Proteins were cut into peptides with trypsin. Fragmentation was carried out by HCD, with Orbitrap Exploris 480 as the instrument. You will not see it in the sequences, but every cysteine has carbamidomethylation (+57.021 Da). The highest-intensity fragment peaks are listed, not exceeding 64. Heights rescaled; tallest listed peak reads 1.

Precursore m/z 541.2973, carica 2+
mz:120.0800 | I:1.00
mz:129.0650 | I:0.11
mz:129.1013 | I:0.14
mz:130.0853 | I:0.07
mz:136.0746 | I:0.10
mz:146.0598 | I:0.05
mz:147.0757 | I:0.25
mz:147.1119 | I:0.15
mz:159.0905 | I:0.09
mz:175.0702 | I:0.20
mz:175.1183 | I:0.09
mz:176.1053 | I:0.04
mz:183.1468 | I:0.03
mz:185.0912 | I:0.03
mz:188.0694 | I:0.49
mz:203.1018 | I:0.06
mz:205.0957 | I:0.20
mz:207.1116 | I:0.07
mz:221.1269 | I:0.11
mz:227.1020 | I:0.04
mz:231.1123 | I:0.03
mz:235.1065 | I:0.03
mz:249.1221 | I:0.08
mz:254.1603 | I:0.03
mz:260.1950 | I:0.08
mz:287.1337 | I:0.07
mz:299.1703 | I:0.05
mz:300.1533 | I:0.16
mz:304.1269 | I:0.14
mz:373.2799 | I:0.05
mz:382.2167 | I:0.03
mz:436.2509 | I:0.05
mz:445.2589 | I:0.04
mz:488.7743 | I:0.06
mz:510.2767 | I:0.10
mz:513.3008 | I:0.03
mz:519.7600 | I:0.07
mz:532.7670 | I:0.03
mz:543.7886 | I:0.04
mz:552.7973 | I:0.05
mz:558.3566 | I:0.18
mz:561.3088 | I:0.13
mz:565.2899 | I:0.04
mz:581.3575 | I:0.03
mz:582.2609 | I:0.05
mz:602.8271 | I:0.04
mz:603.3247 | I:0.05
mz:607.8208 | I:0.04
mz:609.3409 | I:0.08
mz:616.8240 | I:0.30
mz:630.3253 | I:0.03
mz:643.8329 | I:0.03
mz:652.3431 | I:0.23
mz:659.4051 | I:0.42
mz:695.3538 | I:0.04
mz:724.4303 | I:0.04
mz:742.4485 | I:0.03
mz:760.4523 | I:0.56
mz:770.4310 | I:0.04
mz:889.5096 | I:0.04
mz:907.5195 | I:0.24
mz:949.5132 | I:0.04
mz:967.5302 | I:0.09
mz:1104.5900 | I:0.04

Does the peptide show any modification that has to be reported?
No, none to report.

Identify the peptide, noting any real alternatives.
1. SSFTTGQLLK, confident

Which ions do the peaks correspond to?
120.0800 → imm(F)
760.4523 → y7
659.4051 → y6
147.0757 → a2
907.5195 → y8
175.0702 → b2
558.3566 → y5
147.1119 → y1
304.1269 → b3-H2O
129.1013 → y1-H2O
221.1269 → internal-FT-CO
260.1950 → y2
249.1221 → internal-FT
130.0853 → y1-NH3
207.1116 → internal-SF-CO
287.1337 → internal-TGQ
488.7743 → y9-H2O++
203.1018 → internal-TT
373.2799 → y3
299.1703 → internal-GQL
445.2589 → y8-H2O++
889.5096 → y8-H2O
235.1065 → internal-SF
185.0912 → internal-TT-H2O
742.4485 → y7-H2O
231.1123 → internal-FT-H2O